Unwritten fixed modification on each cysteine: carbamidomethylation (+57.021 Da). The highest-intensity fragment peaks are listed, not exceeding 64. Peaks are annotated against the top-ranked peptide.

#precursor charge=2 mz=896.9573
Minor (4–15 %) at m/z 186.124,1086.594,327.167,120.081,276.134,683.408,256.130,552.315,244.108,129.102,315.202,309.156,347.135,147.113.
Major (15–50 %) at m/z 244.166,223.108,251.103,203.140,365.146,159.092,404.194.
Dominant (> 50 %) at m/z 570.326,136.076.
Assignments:
ion	m/z
y1-18	129.102
imm Y	136.076
y1	147.113
imm W	159.092
int GW	244.108
y2	244.166
int PGT	256.130
y3	315.202
int PGTA	327.167
y6-18	552.315
y6	570.326
y7	683.408
Sequences that fit:
  YNAVGWYQQIPGTAPK [0.90]
Monoisotopic mass: 1791.8944 Da
Error: +3.1 ppm
Share of listed intensity explained: 65%
Precursor neutral mass: 1791.900 Da
Order taken from the database: Y1-Q9, P11-T13

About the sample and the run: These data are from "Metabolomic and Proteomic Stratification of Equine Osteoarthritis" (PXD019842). Material from Equus caballus was analysed. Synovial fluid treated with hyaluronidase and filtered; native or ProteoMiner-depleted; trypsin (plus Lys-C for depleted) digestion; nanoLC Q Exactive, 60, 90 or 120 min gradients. Experimental condition: material: synovial fluid; extract: ProteoMiner depleted. The proteins were cleaved with trypsin. The experiment used Q Exactive as its mass spectrometer.